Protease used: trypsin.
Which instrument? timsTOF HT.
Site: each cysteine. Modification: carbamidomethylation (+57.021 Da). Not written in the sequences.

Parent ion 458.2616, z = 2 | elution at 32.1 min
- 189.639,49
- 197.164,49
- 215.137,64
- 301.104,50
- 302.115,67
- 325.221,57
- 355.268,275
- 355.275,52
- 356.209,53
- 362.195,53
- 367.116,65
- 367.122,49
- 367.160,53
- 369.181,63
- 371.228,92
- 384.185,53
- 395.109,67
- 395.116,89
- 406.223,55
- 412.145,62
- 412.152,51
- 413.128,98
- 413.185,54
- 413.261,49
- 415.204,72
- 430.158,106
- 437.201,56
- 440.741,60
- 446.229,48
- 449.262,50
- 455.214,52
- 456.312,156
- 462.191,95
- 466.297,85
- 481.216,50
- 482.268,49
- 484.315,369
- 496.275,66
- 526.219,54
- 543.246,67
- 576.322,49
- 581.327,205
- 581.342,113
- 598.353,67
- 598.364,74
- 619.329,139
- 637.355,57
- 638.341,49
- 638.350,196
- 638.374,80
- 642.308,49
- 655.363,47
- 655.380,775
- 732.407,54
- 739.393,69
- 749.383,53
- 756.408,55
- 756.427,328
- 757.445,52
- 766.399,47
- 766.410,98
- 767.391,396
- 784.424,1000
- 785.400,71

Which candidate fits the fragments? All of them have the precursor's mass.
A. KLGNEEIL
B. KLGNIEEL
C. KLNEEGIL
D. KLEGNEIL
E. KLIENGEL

E fits best. Matched b and y ions: 1 for A, 2 for B, 1 for C, 2 for D and 5 for E.

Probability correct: 0.90
What each peak is: 355.268 b3, 484.315 b4, 598.353 b5, 655.380 b6, 784.424 b7, 543.246 y5-H2O, 581.327 b5-NH3, 638.350 b6-NH3, 766.410 b7-H2O, 767.391 b7-NH3, 756.427 a7, 430.158 internal ENGE